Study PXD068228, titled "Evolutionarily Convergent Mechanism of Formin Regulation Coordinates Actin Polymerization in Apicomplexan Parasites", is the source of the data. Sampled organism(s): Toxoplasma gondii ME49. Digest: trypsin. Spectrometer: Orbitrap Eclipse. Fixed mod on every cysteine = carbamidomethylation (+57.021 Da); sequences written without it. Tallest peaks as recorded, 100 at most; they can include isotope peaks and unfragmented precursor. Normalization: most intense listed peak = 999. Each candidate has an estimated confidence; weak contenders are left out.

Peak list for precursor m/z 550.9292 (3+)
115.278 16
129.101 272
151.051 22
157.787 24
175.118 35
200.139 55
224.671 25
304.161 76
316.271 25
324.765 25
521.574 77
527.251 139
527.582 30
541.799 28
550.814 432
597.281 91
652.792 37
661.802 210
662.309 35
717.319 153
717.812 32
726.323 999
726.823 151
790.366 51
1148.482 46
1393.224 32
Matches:
#1 AKEEAERFEQEER, firm, 99%
Formula: C68H107N21O27
Precursor error: +0.8 ppm
Matched intensity: 66%
Protein match: Glyceraldehyde-3-phosphate dehydrogenase GAPDH2 (GAPDH2, A0A125YM60)
Organism: Toxoplasma gondii
Measured neutral mass: 1649.766 Da
Identified fragments:
| m/z | ion |
|---|---|
| 175.118 | y_1 |
| 200.139 | b_2 |
| 304.161 | y_2 |
| 527.251 | y_12+++ |
| 527.582 | y_12+++ iso1 |
| 597.281 | y_9++ |
| 652.792 | y_10-H2O++ |
| 661.802 | y_10++ |
| 662.309 | y_10++ iso1 |
| 717.319 | y_11-H2O++ |
| 726.323 | y_11++ |
| 726.823 | y_11++ iso1 |
| 790.366 | y_12++ |